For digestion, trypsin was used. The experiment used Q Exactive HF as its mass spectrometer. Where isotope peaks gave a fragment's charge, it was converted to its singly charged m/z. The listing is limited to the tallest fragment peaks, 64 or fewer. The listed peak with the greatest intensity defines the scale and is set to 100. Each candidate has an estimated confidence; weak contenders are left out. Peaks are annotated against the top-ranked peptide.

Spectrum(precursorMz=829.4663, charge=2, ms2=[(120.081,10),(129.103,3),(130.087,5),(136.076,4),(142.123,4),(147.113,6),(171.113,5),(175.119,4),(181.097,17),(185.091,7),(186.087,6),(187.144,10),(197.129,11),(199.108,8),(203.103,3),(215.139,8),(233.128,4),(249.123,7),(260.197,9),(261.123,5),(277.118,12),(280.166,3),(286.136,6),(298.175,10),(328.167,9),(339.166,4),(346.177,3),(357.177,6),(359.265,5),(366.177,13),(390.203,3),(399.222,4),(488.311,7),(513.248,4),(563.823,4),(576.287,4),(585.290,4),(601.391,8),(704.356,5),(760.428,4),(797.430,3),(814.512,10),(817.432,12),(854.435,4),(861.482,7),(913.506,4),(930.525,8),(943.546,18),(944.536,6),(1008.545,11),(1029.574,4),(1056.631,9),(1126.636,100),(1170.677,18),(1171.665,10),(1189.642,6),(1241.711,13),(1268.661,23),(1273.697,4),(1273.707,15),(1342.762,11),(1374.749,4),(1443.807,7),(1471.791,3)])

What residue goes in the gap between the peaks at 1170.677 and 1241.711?
Delta = 71.034; match: alanine (A) (residue mass 71.037).

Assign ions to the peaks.
y(1) (147.113), y(2) (260.197), y(3) (359.265), y(4) (488.311), y(5) (601.391), y(7) (814.512), y(8) (943.546), y(9) (1056.631), y(10) (1170.677), y(11) (1241.711), y(12) (1342.762), y(13) (1443.807), b(2) (215.139), y(1)-H2O (129.103), y(1)-NH3 (130.087), b(2)-H2O (197.129), b(3)-H2O (298.175), b(4)-H2O (399.222), b(6)-NH3 (585.290), a(2) (187.144), internal NLE-H2O (339.166), internal NLE (357.177)

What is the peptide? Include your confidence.
ITTTANLENVLEVLK (prob. 0.90)